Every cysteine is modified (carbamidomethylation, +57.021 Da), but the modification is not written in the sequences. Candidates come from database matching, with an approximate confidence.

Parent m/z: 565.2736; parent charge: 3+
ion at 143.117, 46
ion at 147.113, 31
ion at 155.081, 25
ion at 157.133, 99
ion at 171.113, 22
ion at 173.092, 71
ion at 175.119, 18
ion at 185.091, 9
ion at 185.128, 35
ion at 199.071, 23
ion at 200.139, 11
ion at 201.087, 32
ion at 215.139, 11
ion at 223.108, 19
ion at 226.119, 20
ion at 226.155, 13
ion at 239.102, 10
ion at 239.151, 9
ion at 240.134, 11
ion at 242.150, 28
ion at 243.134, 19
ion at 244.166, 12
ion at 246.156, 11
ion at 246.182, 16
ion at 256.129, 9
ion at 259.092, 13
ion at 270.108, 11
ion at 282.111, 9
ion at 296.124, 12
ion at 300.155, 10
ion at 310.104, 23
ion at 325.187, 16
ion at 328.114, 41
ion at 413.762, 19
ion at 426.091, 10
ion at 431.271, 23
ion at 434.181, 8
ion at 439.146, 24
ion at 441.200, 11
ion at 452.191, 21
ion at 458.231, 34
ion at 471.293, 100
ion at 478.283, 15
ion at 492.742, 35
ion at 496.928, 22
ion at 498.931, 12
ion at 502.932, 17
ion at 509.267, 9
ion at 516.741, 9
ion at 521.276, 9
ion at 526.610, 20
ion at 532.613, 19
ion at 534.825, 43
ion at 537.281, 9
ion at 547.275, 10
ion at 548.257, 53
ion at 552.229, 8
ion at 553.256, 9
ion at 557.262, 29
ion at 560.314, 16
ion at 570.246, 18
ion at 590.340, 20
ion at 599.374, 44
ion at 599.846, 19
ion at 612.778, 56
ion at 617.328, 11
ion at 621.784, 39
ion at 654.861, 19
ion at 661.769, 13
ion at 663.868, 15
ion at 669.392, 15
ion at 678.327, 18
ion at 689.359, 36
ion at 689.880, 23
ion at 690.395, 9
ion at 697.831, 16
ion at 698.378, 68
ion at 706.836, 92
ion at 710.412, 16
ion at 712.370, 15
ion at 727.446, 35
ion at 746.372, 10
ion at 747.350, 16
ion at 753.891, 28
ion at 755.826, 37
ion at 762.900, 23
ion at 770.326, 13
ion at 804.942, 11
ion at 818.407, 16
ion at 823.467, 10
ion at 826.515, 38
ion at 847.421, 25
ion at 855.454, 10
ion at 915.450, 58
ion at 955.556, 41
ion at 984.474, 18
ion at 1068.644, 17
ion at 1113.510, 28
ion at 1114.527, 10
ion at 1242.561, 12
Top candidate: AES[Phospho]EELEVQKPQVK [99%]
PTMs: phosphorylation on S3
Precursor error: +1.1 ppm
Backbone bonds with an ion: 9 of 13
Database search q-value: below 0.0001
Organism: Mus musculus
Matched peaks: y1 at 147.113; y2 at 246.182; y4 at 471.293; y6 at 727.446; y7 at 826.515; y7(2+) at 413.762; y8 at 955.556; y8(2+) at 478.283; y9 at 1068.644; y9(2+) at 534.825; y11(2+) at 663.868; b2 at 201.087; y6-NH3 at 710.412; y10-H2O(2+) at 590.340; y11-H2O(2+) at 654.861; y12-H3PO4(2+) at 698.378; y13-H3PO4(2+) at 762.900; b3-H3PO4 at 270.108; b7-H3PO4 at 770.326; a2 at 173.092; prec-H3PO4(3+) at 532.613; internal PQV at 325.187; internal ES[Phospho]E at 426.091

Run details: The sample derives from Mus musculus. Mice were injected in the cortex or striatum with mouse alpha-synuclein preformed fibrils (PFFs) or monomeric alpha-synuclein as control to model early synucleinopathy. Phosphoproteomics of sensorimotor cortex homogenates 3 months post-injection compares PFF- versus monomer-injected animals for each injection site. The digestion used trypsin. Precursors were fragmented using HCD; instrument: Orbitrap Fusion Lumos.